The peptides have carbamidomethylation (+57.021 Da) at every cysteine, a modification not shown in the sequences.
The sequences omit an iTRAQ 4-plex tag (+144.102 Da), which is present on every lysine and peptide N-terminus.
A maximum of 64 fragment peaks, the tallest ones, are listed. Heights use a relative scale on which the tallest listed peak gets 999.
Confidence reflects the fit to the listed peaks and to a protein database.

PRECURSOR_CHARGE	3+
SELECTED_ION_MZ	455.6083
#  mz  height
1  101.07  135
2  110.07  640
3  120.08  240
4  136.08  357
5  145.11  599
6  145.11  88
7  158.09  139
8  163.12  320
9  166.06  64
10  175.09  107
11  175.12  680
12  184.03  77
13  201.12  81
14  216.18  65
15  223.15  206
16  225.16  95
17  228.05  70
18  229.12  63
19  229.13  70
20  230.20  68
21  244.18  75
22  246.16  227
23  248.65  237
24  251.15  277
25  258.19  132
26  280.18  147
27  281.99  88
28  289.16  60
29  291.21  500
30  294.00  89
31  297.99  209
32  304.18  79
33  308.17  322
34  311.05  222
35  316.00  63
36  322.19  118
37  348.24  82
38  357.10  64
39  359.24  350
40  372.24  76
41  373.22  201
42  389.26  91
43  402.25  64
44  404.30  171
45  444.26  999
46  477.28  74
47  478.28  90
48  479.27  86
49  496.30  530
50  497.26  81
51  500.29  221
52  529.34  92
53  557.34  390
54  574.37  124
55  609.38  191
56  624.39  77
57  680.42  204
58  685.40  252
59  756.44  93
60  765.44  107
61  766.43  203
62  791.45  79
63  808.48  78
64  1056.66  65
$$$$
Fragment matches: y1 +R at 175.12, y2 +A at 246.16, y3 +L at 359.24, y4 +H at 496.30, y4 2+ at 248.65, y5 +I at 609.38, y6 +A at 680.42, y7 +Q at 808.48, b1 +V at 244.18, b2 +E at 373.22, b3 +A at 444.26, b4 +L at 557.34, b5 +Q at 685.40, b6 +A at 756.44, y1-NH3 at 158.09, y2-NH3 at 229.13, y4-NH3 at 479.27, y7-NH3 at 791.45, a1 at 216.18, a4 at 529.34, internal IH-CO at 223.15, internal IH at 251.15, internal AIH at 322.19, imm. Q at 101.07, imm. H at 110.07, whole tag at 145.11
Match: VEALQAIHLAR (very strong, 99%)
Formula: C58[13C]3H105N18[15N]O16; Calculated mass: 1363.8058 Da; Intensity explained: 58%; Bond coverage: 10 of 10; Protein match: Peroxisome assembly protein 26 (Pex26, Q8BGI5); Protein positions: 189-199; Species: Mus musculus; Observed mass: 1363.803 Da; Stretches of unproven order: none

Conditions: The sample comes from Mus musculus. Sample conditions: material: sperm; itraq mix: Cmtm4 knockout and wild type. Enzyme: trypsin. Instrument used: Q Exactive.